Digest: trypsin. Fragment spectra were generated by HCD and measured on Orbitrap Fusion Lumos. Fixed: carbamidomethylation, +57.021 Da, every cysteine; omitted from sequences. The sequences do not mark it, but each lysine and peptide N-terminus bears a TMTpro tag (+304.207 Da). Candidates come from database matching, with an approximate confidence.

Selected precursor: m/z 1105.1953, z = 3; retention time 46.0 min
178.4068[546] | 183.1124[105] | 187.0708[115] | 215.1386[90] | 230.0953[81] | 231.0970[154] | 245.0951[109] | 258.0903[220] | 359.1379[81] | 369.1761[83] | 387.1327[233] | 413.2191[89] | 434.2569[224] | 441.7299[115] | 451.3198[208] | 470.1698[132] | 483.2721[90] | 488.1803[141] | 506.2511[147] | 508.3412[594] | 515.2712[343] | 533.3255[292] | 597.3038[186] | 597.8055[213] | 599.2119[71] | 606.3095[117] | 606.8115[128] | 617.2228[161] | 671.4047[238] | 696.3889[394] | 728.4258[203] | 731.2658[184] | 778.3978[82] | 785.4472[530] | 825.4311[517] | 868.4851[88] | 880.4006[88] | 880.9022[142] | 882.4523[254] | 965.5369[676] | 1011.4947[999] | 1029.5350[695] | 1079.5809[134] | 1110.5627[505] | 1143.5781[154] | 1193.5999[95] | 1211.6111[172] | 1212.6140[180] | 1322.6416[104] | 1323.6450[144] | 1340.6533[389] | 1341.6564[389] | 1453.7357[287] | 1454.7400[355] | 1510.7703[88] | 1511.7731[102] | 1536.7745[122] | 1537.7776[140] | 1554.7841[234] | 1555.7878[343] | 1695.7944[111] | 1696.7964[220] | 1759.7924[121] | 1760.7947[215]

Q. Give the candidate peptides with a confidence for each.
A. EVYEGEVTELTPCETENPM(ox)GGYGK (99%)

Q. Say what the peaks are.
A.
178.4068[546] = ? | 183.1124[105] = ? | 187.0708[115] = int EG | 215.1386[90] = int LT | 230.0953[81] = int PC-CO | 231.0970[154] = int TE | 245.0951[109] = int PM(ox) | 258.0903[220] = int PC | 359.1379[81] = int TPC | 369.1761[83] = ? | 387.1327[233] = int PCE | 413.2191[89] = ? | 434.2569[224] = b1+ | 441.7299[115] = ? | 451.3198[208] = y1+ | 470.1698[132] = ? | 483.2721[90] = y7-CH4SO++ | 488.1803[141] = int TPCE | 506.2511[147] = ? | 508.3412[594] = y2+ | 515.2712[343] = y7++ | 533.3255[292] = b2+ | 597.3038[186] = ? | 597.8055[213] = ? | 599.2119[71] = ? | 606.3095[117] = ? | 606.8115[128] = ? | 617.2228[161] = int PCETE | 671.4047[238] = y3+ | 696.3889[394] = b3+ | 728.4258[203] = y4+ | 731.2658[184] = int PCETEN | 778.3978[82] = ? | 785.4472[530] = y5+ | 825.4311[517] = b4+ | 868.4851[88] = y6-CH4SO+ | 880.4006[88] = y13++ | 880.9022[142] = y13++ iso1 | 882.4523[254] = b5+ | 965.5369[676] = y7-CH4SO+ | 1011.4947[999] = b6+ | 1029.5350[695] = y7+ | 1079.5809[134] = y8-CH4SO+ | 1110.5627[505] = b7+ | 1143.5781[154] = y8+ | 1193.5999[95] = b8-H2O+ | 1211.6111[172] = b8+ | 1212.6140[180] = b8+ iso1 | 1322.6416[104] = b9-H2O+ | 1323.6450[144] = b9-H2O+ iso1 | 1340.6533[389] = b9+ | 1341.6564[389] = b9+ iso1 | 1453.7357[287] = b10+ | 1454.7400[355] = b10+ iso1 | 1510.7703[88] = ? | 1511.7731[102] = ? | 1536.7745[122] = b11-H2O+ | 1537.7776[140] = b11-H2O+ iso1 | 1554.7841[234] = b11+ | 1555.7878[343] = b11+ iso1 | 1695.7944[111] = y13-CH4SO+ | 1696.7964[220] = y13-CH4SO+ iso1 | 1759.7924[121] = y13+ | 1760.7947[215] = y13+ iso1

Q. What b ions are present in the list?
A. b1, b2, b3, b4, b5, b6, b7, b8, b9, b10 and b11.

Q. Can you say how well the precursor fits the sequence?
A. Using the theoretical m/z of 1105.1961, one obtains an error of -0.7 ppm.